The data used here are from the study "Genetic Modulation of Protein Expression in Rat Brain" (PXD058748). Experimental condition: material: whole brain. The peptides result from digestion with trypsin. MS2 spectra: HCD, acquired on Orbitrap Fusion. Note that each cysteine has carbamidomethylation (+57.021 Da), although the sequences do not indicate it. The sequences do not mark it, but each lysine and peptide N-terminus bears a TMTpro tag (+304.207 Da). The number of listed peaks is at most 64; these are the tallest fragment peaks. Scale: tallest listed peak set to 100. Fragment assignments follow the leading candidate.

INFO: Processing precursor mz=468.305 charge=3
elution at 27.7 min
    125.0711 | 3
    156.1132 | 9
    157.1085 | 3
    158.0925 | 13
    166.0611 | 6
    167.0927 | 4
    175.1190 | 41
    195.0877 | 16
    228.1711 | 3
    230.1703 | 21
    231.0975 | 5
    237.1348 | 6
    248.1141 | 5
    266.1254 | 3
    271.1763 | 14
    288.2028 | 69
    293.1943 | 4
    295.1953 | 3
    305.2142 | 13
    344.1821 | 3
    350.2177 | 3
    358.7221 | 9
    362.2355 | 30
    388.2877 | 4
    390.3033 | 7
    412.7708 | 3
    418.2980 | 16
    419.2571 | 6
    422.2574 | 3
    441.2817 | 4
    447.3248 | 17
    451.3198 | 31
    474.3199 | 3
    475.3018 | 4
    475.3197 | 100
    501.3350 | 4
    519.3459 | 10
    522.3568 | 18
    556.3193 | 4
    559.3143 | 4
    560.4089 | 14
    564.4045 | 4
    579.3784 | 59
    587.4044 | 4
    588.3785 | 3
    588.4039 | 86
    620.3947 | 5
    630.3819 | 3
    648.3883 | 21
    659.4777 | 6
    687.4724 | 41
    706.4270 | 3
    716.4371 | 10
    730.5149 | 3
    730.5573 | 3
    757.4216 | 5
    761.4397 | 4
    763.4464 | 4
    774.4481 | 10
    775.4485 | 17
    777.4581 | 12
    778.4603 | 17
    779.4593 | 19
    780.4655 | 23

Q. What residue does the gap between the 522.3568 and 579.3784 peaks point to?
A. Measured gap 57.0216 versus residue mass 57.0215: a match to glycine (G).

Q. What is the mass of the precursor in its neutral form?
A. Neutral mass: 1401.893 Da; formula: (m/z − 1.00728) × 3.

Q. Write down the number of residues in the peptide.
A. Length: 8 residues.

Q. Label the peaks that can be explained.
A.
451.3198 y1
522.3568 y2
579.3784 y3
716.4371 y4
358.7221 y4²⁺
362.2355 b1
475.3197 b2
588.4039 b3
687.4724 b4
412.7708 b5²⁺
441.2817 b6²⁺
447.3248 a2
560.4089 a3
659.4777 a4
167.0927 internal-HG-CO
195.0877 internal-HG
237.1348 internal-VH
266.1254 internal-HGA
350.2177 internal-IVH
305.2142 intact tag

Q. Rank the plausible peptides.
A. {"GLIVHGAK": "99%"}

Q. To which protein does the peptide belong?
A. Ethylmalonyl-CoA decarboxylase (Echdc1, Q6AYG5), residues 93 to 100.

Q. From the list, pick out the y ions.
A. y1, y2, y3 and y4.

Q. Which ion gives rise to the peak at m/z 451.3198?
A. m/z 451.3198 is y1: the last residue (K), charge 1+.

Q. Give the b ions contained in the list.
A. b1, b2, b3, b4, b5 and b6.